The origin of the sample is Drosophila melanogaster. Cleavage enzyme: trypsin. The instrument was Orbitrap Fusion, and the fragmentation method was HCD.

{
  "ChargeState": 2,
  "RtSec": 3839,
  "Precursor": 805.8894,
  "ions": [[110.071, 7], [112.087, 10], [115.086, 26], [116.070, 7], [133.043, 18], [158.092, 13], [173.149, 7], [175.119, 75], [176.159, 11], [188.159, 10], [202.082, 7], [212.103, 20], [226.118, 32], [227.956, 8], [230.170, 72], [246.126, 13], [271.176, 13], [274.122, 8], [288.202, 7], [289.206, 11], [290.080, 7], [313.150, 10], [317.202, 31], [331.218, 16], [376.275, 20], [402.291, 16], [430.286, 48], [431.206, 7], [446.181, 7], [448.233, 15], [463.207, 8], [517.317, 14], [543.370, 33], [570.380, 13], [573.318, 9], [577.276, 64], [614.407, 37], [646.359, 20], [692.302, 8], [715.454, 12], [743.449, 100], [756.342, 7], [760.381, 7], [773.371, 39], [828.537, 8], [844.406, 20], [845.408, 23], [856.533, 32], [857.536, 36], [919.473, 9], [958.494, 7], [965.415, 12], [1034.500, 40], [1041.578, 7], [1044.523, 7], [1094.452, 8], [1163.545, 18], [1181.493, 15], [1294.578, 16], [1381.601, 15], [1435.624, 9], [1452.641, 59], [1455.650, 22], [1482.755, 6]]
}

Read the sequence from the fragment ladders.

Precursor m/z = 805.8894, charge = 2+, neutral mass = 1609.764 Da.

y series read C-terminus first; origin at water plus a proton (19.018):
y1 175.119: +156.101 = R
y2 288.202: +113.083 = L/I
y3 448.233: +160.031 = C(+57.02)
y4 577.276: +129.043 = E
y5 692.302: +115.026 = D
y7 965.415: +273.113 = a gap that could be C(+57.02) + L/I, or S + W
y8 1094.452: +129.037 = E
y9 1181.493: +87.041 = S
y10 1294.578: +113.085 = L/I
Mass difference, last y ion to MH+: 316.19 = S with the terminal +229.16

b series (read from the N-terminus; start 1.007, a proton):
b1 317.202: +316.195 = S with the terminal +229.16
b2 430.286: +113.084 = L/I
b3 517.317: +87.031 = S
b4 646.359: +129.042 = E
b6 919.473: +273.114 = a gap that could be C(+57.02) + L/I, or S + W
b7 1034.500: +115.027 = D
b8 1163.545: +129.045 = E
Last b -> MH+ - H2O (whole peptide): 429.22 = an unassigned stretch

That gives [+229.1629]-SLSE[273.114 Da]DEC[+57.0215]LR; these steps do not settle the rest. Any L could be I.

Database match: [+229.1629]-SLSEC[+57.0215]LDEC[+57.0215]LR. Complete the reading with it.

C[+57.0215]L accounts for the 273.114 gap (calc. 273.115).
Whole peptide: calculated 1609.764 Da, measured 1609.764.

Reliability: confident, 99%
Peak identities:
175.12 y1
288.20 y2
448.23 y3
577.28 y4
692.30 y5
965.42 y7
1094.45 y8
1181.49 y9
1294.58 y10
317.20 b1
430.29 b2
517.32 b3
646.36 b4
919.47 b6
1034.50 b7
1163.55 b8
158.09 y1-17
271.18 y2-17
431.21 y3-17
289.21 a1
402.29 a2
112.09 R-17 immonium
133.04 C(cam) immonium
230.17 cleaved tag